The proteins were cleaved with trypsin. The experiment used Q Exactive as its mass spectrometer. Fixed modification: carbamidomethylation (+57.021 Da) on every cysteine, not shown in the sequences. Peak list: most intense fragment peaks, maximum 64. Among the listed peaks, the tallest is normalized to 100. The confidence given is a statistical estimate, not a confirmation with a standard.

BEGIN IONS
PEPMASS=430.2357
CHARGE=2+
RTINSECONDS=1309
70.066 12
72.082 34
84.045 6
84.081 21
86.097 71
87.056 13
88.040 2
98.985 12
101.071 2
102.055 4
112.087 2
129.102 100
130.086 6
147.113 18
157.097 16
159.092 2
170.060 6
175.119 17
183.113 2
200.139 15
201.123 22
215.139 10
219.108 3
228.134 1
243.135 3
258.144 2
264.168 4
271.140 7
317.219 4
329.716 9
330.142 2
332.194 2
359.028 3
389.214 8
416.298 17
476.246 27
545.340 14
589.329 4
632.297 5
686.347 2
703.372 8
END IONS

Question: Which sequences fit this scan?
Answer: GVNISGGQK
Certainty: 0.99

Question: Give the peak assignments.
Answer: 72.082 imm V, 84.045 imm Q-NH3, 84.081 imm K-NH3, 86.097 imm L/I, 87.056 imm N, 101.071 imm Q, 129.102 a2, 130.086 y1-NH3, 147.113 y1, 157.097 b2, 183.113 internal IS-H2O, 200.139 internal NI-CO, 201.123 internal IS, 228.134 internal NI, 258.144 y2-NH3, 271.140 b3, 330.142 internal SGGQ, 332.194 y3, 389.214 y4, 476.246 y5, 589.329 y6, 686.347 y7-NH3, 703.372 y7

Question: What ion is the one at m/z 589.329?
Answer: You are looking at y6 at m/z 589.329, which corresponds to the last 6 residues (ISGGQK), charge 1+.

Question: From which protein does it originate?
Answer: ABC transporter C family member 1 (ABCC1, Q9C8G9), residues 737 to 745; number of other genes with the same peptide: 17.

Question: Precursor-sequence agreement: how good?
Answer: The calculated m/z equals 430.2352; accordingly, the error equals +1.1 ppm.